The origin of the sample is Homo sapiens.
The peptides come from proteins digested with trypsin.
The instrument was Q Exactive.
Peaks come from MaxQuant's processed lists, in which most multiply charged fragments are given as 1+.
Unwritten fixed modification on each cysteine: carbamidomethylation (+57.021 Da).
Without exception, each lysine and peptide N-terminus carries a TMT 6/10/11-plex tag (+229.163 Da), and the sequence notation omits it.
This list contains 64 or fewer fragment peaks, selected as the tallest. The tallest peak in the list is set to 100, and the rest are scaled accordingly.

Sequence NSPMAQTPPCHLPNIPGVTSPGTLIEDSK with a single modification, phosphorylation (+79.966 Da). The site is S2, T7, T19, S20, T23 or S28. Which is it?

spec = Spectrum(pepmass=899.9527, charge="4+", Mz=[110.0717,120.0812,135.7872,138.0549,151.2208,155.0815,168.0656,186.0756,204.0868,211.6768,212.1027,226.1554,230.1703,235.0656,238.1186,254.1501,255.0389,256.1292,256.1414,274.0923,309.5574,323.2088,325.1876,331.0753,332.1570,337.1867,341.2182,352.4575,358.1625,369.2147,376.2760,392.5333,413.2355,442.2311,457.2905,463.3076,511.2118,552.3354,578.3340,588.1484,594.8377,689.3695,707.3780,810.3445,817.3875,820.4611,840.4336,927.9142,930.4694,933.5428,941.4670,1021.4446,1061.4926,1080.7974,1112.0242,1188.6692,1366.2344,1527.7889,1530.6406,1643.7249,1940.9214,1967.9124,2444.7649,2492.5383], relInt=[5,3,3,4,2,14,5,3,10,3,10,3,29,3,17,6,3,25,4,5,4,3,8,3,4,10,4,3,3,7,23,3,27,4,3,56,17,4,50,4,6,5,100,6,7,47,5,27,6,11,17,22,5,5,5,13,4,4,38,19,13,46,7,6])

Localization to S2 is in line with b2 at 511.2118 and b5 at 810.3445; localization to T7 is not. S2 accounts for b14++ at 927.9142, b11 at 1530.6406 and b15 at 1967.9124, which T19 cannot do. The ion evidence from b14++ at 927.9142, b11 at 1530.6406 and b15 at 1967.9124 matches a modified S2 and not a modification on S20. The modified residue is S2: NS[+79.9663]PMAQTPPCHLPNIPGVTSPGTLIEDSK.

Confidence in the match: very high, 99%
Annotation: 110.0717 is imm(H); 155.0815 is int PG; 212.1027 is int PN; 230.1703 is intact tag; 238.1186 is int PGT-H2O; 254.1501 is int PGV; 256.1292 is int PGT; 325.1876 is int LPN; 358.1625 is int IED; 369.2147 is int PGTL; 376.2760 is y1; 413.2355 is b2-H3PO4; 442.2311 is int PGVTS; 463.3076 is y2; 511.2118 is b2; 578.3340 is y3; 594.8377 is y9++; 689.3695 is y4-H2O; 707.3780 is y4; 810.3445 is b5; 820.4611 is y5; 927.9142 is b14++; 933.5428 is y6; 941.4670 is b7-H3PO4; 1021.4446 is b7-H2O; 1061.4926 is b17++; 1188.6692 is y9; 1530.6406 is b11; 1643.7249 is b12; 1967.9124 is b15